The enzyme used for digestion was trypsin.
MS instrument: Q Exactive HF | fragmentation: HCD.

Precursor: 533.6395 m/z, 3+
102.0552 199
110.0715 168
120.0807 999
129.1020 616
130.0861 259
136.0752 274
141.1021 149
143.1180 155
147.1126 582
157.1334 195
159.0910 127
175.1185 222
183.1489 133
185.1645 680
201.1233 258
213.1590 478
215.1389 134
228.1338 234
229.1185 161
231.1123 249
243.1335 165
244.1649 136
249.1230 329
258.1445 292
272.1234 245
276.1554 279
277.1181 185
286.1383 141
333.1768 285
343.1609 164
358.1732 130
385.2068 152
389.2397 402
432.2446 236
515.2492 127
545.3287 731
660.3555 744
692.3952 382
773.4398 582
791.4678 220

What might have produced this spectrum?
IVVQDTAVLDGVLEK [near certain]

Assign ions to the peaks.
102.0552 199 imm(E)
110.0715 168 n/a
120.0807 999 n/a
129.1020 616 y1-H2O+
130.0861 259 y1-NH3+
136.0752 274 n/a
141.1021 149 n/a
143.1180 155 n/a
147.1126 582 y1+
157.1334 195 n/a
159.0910 127 n/a
175.1185 222 n/a
183.1489 133 n/a
185.1645 680 a2+
201.1233 258 int LD-CO
213.1590 478 b2+
215.1389 134 int LE-CO
228.1338 234 int VQ
229.1185 161 int LD
231.1123 249 n/a
243.1335 165 int LE
244.1649 136 n/a
249.1230 329 n/a
258.1445 292 y2-H2O+
272.1234 245 int DGV
276.1554 279 y2+
277.1181 185 n/a
286.1383 141 int LDG
333.1768 285 n/a
343.1609 164 int VQD
358.1732 130 n/a
385.2068 152 int VLDG
389.2397 402 y3+
432.2446 236 n/a
515.2492 127 n/a
545.3287 731 y5+
660.3555 744 y6+
692.3952 382 n/a
773.4398 582 y7+
791.4678 220 n/a

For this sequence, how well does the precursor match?
The calculated m/z is 533.6382, so the error is +2.5 ppm.